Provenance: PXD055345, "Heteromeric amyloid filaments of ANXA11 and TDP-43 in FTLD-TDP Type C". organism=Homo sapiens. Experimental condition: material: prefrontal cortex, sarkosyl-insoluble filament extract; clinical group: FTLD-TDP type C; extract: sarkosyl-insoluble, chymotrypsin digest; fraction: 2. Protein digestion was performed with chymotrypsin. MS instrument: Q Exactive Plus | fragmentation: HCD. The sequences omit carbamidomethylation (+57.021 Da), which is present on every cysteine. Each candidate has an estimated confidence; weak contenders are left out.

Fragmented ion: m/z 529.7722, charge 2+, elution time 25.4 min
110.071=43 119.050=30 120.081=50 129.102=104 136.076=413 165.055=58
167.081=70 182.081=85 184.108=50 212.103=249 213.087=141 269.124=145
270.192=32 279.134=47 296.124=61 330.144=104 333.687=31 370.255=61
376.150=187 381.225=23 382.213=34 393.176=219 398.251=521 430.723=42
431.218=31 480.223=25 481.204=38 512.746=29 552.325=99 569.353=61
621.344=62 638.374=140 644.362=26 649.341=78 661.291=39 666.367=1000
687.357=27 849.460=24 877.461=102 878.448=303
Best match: RIQPGNPNY
Assignment confidence: 0.99
Elemental formula: C46H71N15O14 | Calculated monoisotopic mass: 1057.5305 Da | Intensity explained: 74% | Bonds covered: 6 of 8 | Protein's organism: Homo sapiens | Order taken from the database: R1-I2, P4-G5
Annotated peaks:
ion	m/z
imm Y	136.08
y1	182.08
int NP-CO	184.11
int NP	212.10
int PGN	269.12
b2	270.19
y2	296.12
b6++	333.69
a3	370.26
y3-NH3	376.15
b3-NH3	381.23
b7++	382.21
y3	393.18
b3	398.25
b8-NH3++	430.72
b5	552.33
a6	638.37
b6-NH3	649.34
y6	661.29
b6	666.37
b8	877.46